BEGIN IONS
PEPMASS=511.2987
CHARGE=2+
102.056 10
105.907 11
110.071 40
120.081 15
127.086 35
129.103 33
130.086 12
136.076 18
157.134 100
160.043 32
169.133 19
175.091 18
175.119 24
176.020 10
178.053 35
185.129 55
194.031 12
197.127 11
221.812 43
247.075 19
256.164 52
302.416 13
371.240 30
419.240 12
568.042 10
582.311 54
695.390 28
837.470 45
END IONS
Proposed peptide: AIAAIAHAQR
Chance of being right: 0.99
Calculated mass: 1020.5829 Da; Error: -0.0 ppm; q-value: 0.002
Fragment annotation: 175.119 is y1+, 582.311 is y5+, 695.390 is y6+, 837.470 is y8+, 419.240 is y8++, 185.129 is b2+, 256.164 is b3+, 157.134 is a2+, 110.071 is immonium H

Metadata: The sample was digested using trypsin. Instrument = Orbitrap Fusion. Peaks come from MaxQuant's processed lists, in which most multiply charged fragments are given as 1+.